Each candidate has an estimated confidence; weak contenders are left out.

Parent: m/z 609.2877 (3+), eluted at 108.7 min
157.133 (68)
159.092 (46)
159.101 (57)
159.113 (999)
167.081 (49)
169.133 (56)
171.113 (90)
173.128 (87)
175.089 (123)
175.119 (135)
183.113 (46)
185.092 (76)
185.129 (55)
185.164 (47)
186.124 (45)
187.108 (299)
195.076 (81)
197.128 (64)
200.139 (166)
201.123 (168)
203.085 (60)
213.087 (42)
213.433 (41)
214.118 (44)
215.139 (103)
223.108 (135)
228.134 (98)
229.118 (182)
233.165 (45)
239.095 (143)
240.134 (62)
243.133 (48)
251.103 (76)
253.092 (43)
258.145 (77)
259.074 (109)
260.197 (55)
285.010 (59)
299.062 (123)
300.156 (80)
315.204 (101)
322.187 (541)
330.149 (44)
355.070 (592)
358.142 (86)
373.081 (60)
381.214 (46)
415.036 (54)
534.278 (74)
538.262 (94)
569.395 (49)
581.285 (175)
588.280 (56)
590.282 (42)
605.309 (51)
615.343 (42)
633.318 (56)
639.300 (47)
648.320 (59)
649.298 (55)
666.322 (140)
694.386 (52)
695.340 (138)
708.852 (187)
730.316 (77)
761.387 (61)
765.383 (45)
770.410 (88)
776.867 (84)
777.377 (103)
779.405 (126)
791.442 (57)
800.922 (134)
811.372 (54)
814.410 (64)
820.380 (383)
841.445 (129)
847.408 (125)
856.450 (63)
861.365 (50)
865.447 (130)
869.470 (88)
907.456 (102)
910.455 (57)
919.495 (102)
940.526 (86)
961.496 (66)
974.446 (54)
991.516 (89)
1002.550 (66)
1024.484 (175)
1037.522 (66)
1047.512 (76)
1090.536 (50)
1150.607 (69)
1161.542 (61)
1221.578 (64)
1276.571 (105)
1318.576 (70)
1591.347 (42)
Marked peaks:
  159.11 a2
  322.19 y2
  820.38 y13²⁺
  187.11 b2
  581.29 y9²⁺
  1024.48 y8
  666.32 y5
  175.12 y1
  779.41 y6
  1276.57 y10
  538.26 y4
  776.87 y12²⁺
  1161.54 y9
  761.39 y6-H2O
  648.32 y5-H2O
  910.46 y7
  649.30 y5-NH3
  811.37 y13-H2O²⁺
Sequence: SVSYIDHNMLQTDFR (very strong)
Mods: none | Chemical formula: C79H120N22O26S | Calculated monoisotopic mass: 1824.8465 Da | Error: -2.9 ppm | Share of listed intensity explained: 34% | Protein match: Aconitate hydratase A (aco, O67656) | Precursor neutral mass: 1824.841 Da | Cleavage: one end was not made by the enzyme | Residues the ladder does not order: S1-V2, Y4-I5, T12-D13

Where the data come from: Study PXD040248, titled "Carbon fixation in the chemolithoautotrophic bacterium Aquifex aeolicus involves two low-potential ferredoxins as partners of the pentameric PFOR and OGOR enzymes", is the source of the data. The sample comes from Aquifex aeolicus. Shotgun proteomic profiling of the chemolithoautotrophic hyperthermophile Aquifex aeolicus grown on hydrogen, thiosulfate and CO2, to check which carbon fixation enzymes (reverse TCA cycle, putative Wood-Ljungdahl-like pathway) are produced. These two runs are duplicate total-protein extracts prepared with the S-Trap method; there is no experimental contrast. The sample: strain: VF5; material: cells; medium: SME mineral medium with thiosulfate under H2/CO2; time: late exponential phase; extract: total protein extract (5% SDS), S-Trap digestion. The proteins underwent trypsin digestion. Precursors were fragmented using HCD; instrument: Q Exactive.